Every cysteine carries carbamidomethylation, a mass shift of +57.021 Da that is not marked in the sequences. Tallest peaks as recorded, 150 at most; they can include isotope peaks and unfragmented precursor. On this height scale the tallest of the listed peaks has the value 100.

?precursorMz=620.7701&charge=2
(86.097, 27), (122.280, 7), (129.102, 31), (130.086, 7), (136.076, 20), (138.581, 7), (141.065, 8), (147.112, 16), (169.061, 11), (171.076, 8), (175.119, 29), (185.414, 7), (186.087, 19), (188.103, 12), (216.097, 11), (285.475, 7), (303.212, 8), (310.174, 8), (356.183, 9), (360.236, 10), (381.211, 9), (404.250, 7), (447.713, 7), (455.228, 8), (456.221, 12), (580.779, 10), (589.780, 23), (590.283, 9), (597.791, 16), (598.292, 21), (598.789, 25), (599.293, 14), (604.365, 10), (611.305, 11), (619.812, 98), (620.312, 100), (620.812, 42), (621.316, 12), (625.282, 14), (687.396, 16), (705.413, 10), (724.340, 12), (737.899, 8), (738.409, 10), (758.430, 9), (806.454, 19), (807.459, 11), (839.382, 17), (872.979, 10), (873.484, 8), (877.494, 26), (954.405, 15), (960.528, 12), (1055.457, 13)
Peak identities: 129.10 -> y1-18; 130.09 -> y1-17; 136.08 -> Imm-Y; 147.11 -> y1; 169.06 -> b2-17; 186.09 -> b2; 310.17 -> y2; 381.21 -> y3; 625.28 -> y5; 724.34 -> y6; 839.38 -> y7; 954.41 -> y8; 1055.46 -> y9
Peptide: ANTDDVDEAYK (very strong)
Modified residues: none
Chemical formula: C51H77N13O23
Theoretical neutral mass: 1239.5255 Da
Precursor error: +0.1 ppm
Matched intensity: 21%
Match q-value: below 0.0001
Protein: Aldehyde dehydrogenase (BATR1942_01265, A0ABM5LTM7)
Residues: 42-52
Protein's organism: Bacillus atrophaeus
Apparently also in the isolation window: NTM(+15.99)ATTLSGTVK [z=2] - 216.10 -> b2; 404.25 -> y4; 604.37 -> y6; 705.41 -> y7; 877.49 -> y9

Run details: Sample: Bacillus atrophaeus ATCC 9372. Conditions of this sample: strain: ATCC 9372; material: spores; extract: SDS-PAGE single band, trypsin digest. Proteins were cut into peptides with trypsin. Spectra from Q Exactive HF.